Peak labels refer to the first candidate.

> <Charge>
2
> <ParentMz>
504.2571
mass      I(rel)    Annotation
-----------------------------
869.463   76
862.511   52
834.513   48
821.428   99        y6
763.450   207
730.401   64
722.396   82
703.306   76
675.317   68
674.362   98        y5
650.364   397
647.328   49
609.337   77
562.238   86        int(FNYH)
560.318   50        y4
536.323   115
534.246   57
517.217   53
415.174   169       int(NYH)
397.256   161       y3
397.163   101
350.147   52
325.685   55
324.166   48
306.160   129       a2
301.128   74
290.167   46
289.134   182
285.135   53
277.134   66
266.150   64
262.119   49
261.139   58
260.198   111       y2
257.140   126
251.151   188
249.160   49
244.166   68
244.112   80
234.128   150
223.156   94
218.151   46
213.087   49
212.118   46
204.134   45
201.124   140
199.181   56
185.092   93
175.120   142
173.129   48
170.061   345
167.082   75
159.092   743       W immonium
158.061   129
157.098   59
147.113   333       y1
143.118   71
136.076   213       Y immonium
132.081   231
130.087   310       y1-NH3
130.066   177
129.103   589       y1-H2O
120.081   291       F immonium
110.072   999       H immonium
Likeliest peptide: WFNYHLK
Reliability: confident, 99%
Elemental formula: C51H66N12O10
Precursor error: -2.8 ppm
Intensity explained: 48%
Cleavages seen: 6 of 6
Protein match: Fimbrin (fim, Q7RVP7)
Position in protein: 297-303
Neutral mass: 1006.500 Da
Order taken from the database: none

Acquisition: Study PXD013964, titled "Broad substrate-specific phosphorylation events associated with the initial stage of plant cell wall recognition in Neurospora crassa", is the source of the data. The analysed material came from Neurospora crassa. Sample details: strain: FGSC 2489; genotype: wild type; medium: Vogel's salts, pre-grown on 2% sucrose; treatment: cellobiose; dose: 0.5%; time: 2 minute. The digestion used trypsin. The instrument in this experiment was Q Exactive.